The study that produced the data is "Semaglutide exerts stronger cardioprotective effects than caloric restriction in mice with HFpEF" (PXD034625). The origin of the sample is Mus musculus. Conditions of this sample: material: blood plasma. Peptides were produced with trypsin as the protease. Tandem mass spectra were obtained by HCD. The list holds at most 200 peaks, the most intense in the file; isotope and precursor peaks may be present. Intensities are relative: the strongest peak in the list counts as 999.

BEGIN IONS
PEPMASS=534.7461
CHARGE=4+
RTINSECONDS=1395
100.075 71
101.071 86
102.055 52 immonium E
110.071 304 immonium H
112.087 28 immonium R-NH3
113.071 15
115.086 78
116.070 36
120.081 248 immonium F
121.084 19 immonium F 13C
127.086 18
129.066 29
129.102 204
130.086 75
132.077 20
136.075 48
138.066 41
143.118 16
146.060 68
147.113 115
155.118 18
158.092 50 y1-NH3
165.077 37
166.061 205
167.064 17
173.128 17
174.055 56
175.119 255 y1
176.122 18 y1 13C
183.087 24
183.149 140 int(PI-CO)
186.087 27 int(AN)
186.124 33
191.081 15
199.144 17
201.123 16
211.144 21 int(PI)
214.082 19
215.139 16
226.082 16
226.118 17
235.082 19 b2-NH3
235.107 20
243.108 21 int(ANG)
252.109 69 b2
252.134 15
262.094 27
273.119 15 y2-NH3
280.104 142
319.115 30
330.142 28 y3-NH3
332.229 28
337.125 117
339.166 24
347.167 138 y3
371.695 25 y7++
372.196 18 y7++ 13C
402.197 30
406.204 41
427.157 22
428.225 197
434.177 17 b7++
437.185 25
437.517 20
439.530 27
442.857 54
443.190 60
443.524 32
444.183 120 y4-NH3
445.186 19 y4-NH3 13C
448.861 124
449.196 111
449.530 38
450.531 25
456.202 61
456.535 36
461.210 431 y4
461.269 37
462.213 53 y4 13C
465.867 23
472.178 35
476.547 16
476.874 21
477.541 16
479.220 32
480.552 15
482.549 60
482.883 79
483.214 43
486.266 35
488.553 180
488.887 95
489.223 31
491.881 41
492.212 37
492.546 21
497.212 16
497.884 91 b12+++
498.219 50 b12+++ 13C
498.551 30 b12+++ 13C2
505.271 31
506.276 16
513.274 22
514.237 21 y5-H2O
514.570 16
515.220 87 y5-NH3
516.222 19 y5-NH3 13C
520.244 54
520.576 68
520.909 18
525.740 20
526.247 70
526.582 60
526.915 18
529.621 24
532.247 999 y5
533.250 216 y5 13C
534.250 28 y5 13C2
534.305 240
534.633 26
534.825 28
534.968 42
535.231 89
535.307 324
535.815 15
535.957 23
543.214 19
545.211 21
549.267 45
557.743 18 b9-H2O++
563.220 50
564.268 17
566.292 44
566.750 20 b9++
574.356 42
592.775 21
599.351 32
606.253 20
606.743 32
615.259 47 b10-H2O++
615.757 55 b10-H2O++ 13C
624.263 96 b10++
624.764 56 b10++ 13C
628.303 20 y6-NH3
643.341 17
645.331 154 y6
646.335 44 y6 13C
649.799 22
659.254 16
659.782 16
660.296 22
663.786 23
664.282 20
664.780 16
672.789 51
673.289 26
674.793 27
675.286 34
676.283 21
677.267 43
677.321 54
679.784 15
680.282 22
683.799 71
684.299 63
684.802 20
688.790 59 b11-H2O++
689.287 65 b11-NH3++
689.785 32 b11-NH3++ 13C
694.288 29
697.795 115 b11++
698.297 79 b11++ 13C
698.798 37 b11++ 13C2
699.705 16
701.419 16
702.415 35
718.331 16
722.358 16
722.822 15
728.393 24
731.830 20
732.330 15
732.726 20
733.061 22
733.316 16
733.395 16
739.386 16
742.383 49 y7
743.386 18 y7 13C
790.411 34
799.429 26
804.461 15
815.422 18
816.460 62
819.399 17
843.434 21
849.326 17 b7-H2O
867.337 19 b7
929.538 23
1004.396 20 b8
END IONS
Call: HNGPENW[+31.9898]HKDFPIANGDR - 35%
Observed mass: 2134.955 Da